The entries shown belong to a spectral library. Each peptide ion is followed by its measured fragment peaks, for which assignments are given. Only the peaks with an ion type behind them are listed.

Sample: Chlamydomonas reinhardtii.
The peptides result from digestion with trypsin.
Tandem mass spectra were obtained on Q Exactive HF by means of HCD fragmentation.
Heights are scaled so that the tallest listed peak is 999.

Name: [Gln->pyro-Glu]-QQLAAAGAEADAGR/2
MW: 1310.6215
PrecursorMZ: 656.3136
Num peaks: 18
175.12 250 y(1)
185.13 43 internal LA
212.10 49 a(2)
240.10 280 b(2)
303.18 356 y(3)
325.19 240 a(3)
353.18 999 b(3)
418.20 67 y(4)
424.22 686 b(4)
489.24 147 y(5)
495.26 239 b(5)
566.29 36 b(6)
618.28 139 y(6)
689.31 107 y(7)
746.34 754 y(8)
817.38 704 y(9)
888.41 504 y(10)
959.45 153 y(11)
How sure: firm

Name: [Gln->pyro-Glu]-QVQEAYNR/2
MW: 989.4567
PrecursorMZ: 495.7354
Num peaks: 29
158.09 111 y(1)-NH3
175.12 498 y(1)
183.11 689 a(2)
201.09 52 internal EA
207.11 39 internal AY-CO
211.11 273 b(2)
228.13 87 internal VQ
230.12 39 internal QE-CO
235.11 45 internal AY
240.10 119 internal QE-H2O
258.11 304 internal QE
272.13 191 y(2)-NH3
278.11 46 internal YN
289.16 429 y(2)
311.14 57 internal QEA-H2O
311.17 40 a(3)
321.16 92 b(3)-H2O
329.14 39 internal QEA
339.17 549 b(3)
381.68 276 y(6)-H2O^2
435.20 120 y(3)-NH3
452.22 736 y(3)
468.21 136 b(4)
506.23 72 y(4)-NH3
523.26 999 y(4)
634.29 185 y(5)-H2O
652.30 817 y(5)
763.33 257 y(6)-NH3
780.36 108 y(6)
How sure: firm